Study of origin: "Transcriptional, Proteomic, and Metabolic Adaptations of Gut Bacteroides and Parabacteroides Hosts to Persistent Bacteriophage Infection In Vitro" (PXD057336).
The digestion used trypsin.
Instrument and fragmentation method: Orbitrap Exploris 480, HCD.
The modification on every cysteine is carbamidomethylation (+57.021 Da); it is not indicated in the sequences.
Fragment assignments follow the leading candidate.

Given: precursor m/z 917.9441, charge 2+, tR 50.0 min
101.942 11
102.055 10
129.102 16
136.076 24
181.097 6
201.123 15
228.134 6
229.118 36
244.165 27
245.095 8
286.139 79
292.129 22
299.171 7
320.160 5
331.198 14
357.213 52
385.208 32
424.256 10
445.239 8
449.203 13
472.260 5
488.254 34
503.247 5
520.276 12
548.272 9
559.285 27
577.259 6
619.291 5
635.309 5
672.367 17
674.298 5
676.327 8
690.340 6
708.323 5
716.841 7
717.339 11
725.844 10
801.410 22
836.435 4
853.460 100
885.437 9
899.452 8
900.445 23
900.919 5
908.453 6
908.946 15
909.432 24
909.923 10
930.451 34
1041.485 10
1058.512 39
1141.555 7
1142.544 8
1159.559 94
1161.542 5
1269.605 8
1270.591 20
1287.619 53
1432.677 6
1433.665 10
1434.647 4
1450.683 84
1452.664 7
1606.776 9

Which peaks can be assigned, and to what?
- 1159.559: y10
- 1450.683: y12
- 286.139: b3
- 1287.619: y11
- 357.213: a4
- 1058.512: y9
- 229.118: b2
- 930.451: y8
- 385.208: b4
- 559.285: y5
- 244.165: y2
- 909.432: precursor-NH3²⁺
- 136.076: Y immonium
- 292.129: internal-YQ
- 801.410: y7
- 1270.591: y11-NH3
- 672.367: y6
- 129.102: y1-H2O
- 908.946: precursor-H2O²⁺
- 201.123: a2
- 331.198: y3
- 449.203: internal-EGVY
- 520.276: a5
- 717.339: y12-H2O²⁺+i
- 1041.485: y9-NH3
- 725.844: y12²⁺
- 1433.665: y12-NH3
- 102.055: E immonium
- 548.272: b5
- 1606.776: y14
- 676.327: b6
- 445.239: y4
- 1269.605: y11-H2O
- 716.841: y12-H2O²⁺
- 1141.555: y10-H2O
- 1432.677: y12-H2O
- 228.134: internal-IN
- 635.309: y11-H2O²⁺
- 320.160: internal-GVY

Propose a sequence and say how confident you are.
VEGVYQTQEEINNSPK [99%]

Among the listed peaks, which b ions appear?
b2, b3, b4, b5 and b6.

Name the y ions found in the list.
y2, y3, y4, y5, y6, y7, y8, y9, y10, y11, y12 and y14.

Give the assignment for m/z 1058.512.
The ion observed at m/z 1058.512 is y9. It represents the last 9 residues (QEEINNSPK), charge 1+.